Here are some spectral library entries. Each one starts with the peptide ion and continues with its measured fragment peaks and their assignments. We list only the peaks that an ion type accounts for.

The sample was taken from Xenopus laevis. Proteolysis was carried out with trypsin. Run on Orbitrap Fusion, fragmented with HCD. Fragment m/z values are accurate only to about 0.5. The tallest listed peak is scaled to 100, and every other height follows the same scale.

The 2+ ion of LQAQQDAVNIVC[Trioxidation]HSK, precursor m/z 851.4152
738.22, int 100 <b7-NH3>
522.08, int 51 <y4>
242.01, int 42 <b2>
848.27, int 41 <y7>
621.16, int 37 <y5>
686.31, int 33 <y12-H2O(2+)>
371.08, int 29 <y3>
147.10, int 16 <y1>
947.34, int 15 <y8>
234.09, int 13 <y2>
How sure: good

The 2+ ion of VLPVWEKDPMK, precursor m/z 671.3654
565.45, int 100 <y9(2+)>
375.16, int 61 <y3>
933.39, int 56 <y7>
185.12, int 45 <a2>
1129.55, int 41 <y9>
934.42, int 36 <y7+i>
1130.56, int 32 <y9+i>
129.05, int 21 <y1-H2O>
147.07, int 15 <y1>
747.31, int 15 <y6>
213.20, int 14 <b2>
376.17, int 11 <y3+i>
618.29, int 11 <y5>
1032.49, int 10 <y8>
467.26, int 9 <y7(2+)>
621.90, int 8 <y10(2+)>
1033.54, int 7 <y8+i>
278.14, int 6 <y2>
490.28, int 6 <y4>
967.56, int 6 <b8>
748.26, int 5 <y6+i>
310.26, int 5 <b3>
968.52, int 4 <b8+i>
484.27, int 4 <b8(2+)>
1112.47, int 3 <y9-NH3>
1195.56, int 2 <b10>
How sure: firm

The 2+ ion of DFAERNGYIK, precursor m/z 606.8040
953.30, int 100 <b8>
147.06, int 98 <y1>
235.05, int 73 <a2>
129.02, int 70 <y1-H2O>
549.44, int 56 <y9(2+)>
954.29, int 53 <b8+i>
790.22, int 50 <b7>
1066.34, int 45 <b9>
136.08, int 40 <Imm-Y>
463.10, int 38 <b4>
950.43, int 32 <y8>
260.11, int 29 <y2>
263.08, int 28 <b2>
791.20, int 16 <b7+i>
334.12, int 13 <b3>
480.22, int 11 <y4>
476.22, int 11 <y8(2+)>
602.15, int 10 <b5-NH3>
733.30, int 10 <b6>
619.22, int 9 <b5>
879.40, int 8 <y7>
1049.38, int 6 <b9-NH3>
How sure: firm

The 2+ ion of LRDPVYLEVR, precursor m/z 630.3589
274.12, int 100 <y2>
574.22, int 95 <y9(2+)>
875.41, int 93 <y7>
986.39, int 82 <b8>
385.14, int 66 <b3>
876.49, int 51 <y7+i>
987.39, int 47 <b8+i>
175.06, int 41 <y1>
253.13, int 31 <b2-NH3>
990.44, int 26 <y8>
744.41, int 19 <b6>
257.09, int 18 <y2-NH3>
991.39, int 17 <y8+i>
958.46, int 15 <a8>
858.41, int 13 <y7-NH3>
136.04, int 12 <Imm-Y>
679.36, int 12 <y5>
857.37, int 12 <b7>
368.23, int 10 <b3-NH3>
1085.58, int 10 <b9>
581.34, int 8 <b5>
745.37, int 8 <b6+i>
1129.56, int 6 <y9-NH3>
1086.50, int 6 <b9+i>
1130.48, int 4 <y9-NH3+i>
How sure: firm